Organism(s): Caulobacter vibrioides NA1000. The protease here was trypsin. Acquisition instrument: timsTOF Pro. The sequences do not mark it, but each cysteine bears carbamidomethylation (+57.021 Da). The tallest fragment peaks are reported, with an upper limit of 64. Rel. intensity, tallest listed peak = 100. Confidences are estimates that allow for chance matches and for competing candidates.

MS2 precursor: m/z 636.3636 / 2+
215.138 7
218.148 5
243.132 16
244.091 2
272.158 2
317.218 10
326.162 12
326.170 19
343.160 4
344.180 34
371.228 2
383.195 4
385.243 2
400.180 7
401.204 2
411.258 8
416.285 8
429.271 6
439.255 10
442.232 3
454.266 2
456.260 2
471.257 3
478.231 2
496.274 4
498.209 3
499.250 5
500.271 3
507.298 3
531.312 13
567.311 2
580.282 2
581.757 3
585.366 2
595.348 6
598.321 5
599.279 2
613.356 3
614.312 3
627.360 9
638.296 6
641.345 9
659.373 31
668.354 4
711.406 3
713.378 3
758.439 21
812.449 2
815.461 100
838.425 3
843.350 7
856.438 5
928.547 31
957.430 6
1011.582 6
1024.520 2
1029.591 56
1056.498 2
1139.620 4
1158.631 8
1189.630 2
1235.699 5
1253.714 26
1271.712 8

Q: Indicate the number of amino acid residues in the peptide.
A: Its length is 12 residues.

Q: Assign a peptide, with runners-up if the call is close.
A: LETLGVQDVVAK 0.99

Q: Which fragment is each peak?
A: 215.138 a2+, 218.148 y2+, 243.132 b2+, 244.091 int(QD), 272.158 int(TLG), 317.218 y3+, 326.170 b3-H2O+, 343.160 int(VQD), 344.180 b3+, 371.228 int(TLGV), 400.180 int(GVQD), 401.204 int(ETLG), 416.285 y4+, 439.255 b4-H2O+, 456.260 y9-NH3++, 496.274 b5-H2O+, 531.312 y5+, 595.348 b6-H2O+, 613.356 b6+, 627.360 parent-H2O++, 659.373 y6+, 758.439 y7+, 815.461 y8+, 838.425 b8-H2O+, 856.438 b8+, 928.547 y9+, 1011.582 y10-H2O+, 1029.591 y10+, 1158.631 y11+, 1271.712 parent+

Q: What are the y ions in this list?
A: y2, y3, y4, y5, y6, y7, y8, y9, y10 and y11.